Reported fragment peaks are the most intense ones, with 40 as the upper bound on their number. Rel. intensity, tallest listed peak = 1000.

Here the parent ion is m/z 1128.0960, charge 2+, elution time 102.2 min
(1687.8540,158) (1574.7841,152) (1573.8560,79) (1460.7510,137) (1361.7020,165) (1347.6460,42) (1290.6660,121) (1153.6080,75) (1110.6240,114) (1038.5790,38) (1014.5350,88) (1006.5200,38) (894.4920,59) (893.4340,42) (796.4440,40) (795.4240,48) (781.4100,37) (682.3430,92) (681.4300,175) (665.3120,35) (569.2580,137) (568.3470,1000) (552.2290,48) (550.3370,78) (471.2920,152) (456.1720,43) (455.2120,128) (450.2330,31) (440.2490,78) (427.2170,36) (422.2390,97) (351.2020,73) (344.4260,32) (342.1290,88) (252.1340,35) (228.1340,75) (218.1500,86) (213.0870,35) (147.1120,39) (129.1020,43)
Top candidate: INPDEILVAHDELDLPPGVAK 99%
Modified residues: none
Theoretical neutral mass: 2254.1845 Da
Matched intensity: 83%
Bond coverage: 13 of 20
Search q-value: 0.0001
Protein: Peptidyl-tRNA hydrolase (pth, P0A7D3)
Fragment matches: 129.1020 (y1-H2O); 147.1120 (y1); 213.0870 (int(PD)); 218.1500 (y2); 228.1340 (b2); 252.1340 (int(PPG)); 342.1290 (int(PDE)); 351.2020 (int(PPGV)); 422.2390 (int(PPGVA)); 455.2120 (int(PDEI)); 456.1720 (int(NPDE)); 471.2920 (y5); 552.2290 (b5-NH3); 568.3470 (y6); 569.2580 (b5); 665.3120 (b6-NH3); 681.4300 (y7); 682.3430 (b6); 795.4240 (b7); 894.4920 (b8); 1014.5350 (y19(2+)); 1038.5790 (y10); 1153.6080 (y11); 1290.6660 (y12); 1361.7020 (y13); 1573.8560 (y15); 1574.7841 (b14); 1687.8540 (b15)

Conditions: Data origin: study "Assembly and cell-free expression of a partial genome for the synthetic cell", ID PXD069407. Recorded for this sample: material: cell-free expression reaction (PURE system); time: 16 h at 37 °C; extract: tryptic digest. The peptides result from digestion with trypsin. Acquisition was done on Q Exactive.